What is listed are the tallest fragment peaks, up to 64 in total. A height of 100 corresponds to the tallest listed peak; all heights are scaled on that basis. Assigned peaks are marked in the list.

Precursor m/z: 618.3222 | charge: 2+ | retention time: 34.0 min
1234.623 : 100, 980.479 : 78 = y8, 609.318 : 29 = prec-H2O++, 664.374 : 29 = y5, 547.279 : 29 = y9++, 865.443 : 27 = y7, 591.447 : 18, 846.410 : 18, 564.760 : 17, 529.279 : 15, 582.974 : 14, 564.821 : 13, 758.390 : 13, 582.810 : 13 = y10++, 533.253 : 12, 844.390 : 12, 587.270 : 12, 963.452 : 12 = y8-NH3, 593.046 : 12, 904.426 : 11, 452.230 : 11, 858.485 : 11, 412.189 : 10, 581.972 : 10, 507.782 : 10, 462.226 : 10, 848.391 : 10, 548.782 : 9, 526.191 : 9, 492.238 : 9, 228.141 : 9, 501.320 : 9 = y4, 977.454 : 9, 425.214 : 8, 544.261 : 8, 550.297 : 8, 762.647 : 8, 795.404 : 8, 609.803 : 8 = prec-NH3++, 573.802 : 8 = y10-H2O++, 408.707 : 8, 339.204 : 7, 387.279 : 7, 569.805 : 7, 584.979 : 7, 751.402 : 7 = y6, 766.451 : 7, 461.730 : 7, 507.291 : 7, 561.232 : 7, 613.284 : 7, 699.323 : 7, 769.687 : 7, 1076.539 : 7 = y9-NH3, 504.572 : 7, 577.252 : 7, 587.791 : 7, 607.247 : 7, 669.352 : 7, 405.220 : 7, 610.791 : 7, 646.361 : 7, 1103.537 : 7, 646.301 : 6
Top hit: AAIDNSYNVLR - firm
PTMs: none; Chemical formula: C53H86N16O18; Mass error: -0.6 ppm; Measured neutral mass: 1234.630 Da; Residues the ladder does not order: N8-R11

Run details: Proteins were cut into peptides with trypsin. The mass spectrometer used for acquisition was timsTOF Pro.